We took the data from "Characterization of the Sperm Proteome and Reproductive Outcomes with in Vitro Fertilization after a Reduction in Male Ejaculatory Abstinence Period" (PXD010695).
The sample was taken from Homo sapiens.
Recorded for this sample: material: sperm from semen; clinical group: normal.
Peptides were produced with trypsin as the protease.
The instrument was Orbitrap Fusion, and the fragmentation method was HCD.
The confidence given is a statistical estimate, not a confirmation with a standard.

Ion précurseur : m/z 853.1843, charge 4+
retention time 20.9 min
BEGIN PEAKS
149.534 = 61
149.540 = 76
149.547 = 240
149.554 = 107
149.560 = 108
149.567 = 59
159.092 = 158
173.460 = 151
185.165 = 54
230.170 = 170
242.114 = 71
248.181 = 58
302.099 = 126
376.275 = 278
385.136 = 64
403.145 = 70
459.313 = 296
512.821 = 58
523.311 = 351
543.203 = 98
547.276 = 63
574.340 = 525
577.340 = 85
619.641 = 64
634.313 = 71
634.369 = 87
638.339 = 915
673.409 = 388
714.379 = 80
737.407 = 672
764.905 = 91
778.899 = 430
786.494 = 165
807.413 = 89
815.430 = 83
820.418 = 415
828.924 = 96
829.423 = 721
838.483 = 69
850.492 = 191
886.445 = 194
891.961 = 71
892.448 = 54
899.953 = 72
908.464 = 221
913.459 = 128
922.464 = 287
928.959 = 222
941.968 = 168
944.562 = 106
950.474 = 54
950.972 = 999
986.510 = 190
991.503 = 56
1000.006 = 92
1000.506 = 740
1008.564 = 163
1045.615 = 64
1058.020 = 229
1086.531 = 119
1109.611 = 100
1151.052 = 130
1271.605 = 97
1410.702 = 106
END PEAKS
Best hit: [+229.1629]-AK[+229.1629]HTQENC[+57.0215]ETWGVN[+0.9840]GETGTLVDM[+15.9949]K[+229.1629]
Posterior probability: 98%
Competing matches: none
PTMs: a TMT 6/10/11-plex tag on the N-terminus, a TMT 6/10/11-plex tag on K2, carbamidomethylation on C8, deamidation on N14, oxidation on M23 and a TMT 6/10/11-plex tag on K24
Molecular formula: C136[13C]12H236N35[15N]3O49S2
Theoretical neutral mass: 3408.6898 Da
Mass error: +5.3 ppm
Matched intensity: 77%
Cleavages seen: 18 of 23
Taxon: Homo sapiens
Precursor neutral mass: 3408.708 Da
Order not fixed by the main ion series: A1-Q5, G18-T19
Explained peaks:
- 159.09: immonium W
- 230.17: tag ion
- 302.10: int. N[+0.9840]GE
- 376.28: y1
- 403.15: int. N[+0.9840]GET
- 459.31: y2-CH4SO
- 512.82: b5^2
- 523.31: y2
- 574.34: y3-CH4SO
- 577.34: b6^2
- 634.31: b12^3
- 634.37: b7^2
- 638.34: y3
- 673.41: y4-CH4SO
- 714.38: b8^2
- 737.41: y4
- 778.90: b9^2
- 786.49: y5-CH4SO
- 820.42: b10-H2O^2
- 829.42: b10^2
- 850.49: y5
- 913.46: b11-H2O^2
- 922.46: b11^2
- 941.97: b12-H2O^2
- 944.56: y7-CH4SO
- 950.97: b12^2
- 991.50: b13-H2O^2
- 1000.51: b13^2
- 1008.56: y7
- 1045.62: y8-CH4SO
- 1058.02: b14^2
- 1086.53: b15^2
- 1109.61: y8
- 1151.05: b16^2
- 1271.61: b19-H2O^2
- 1410.70: y11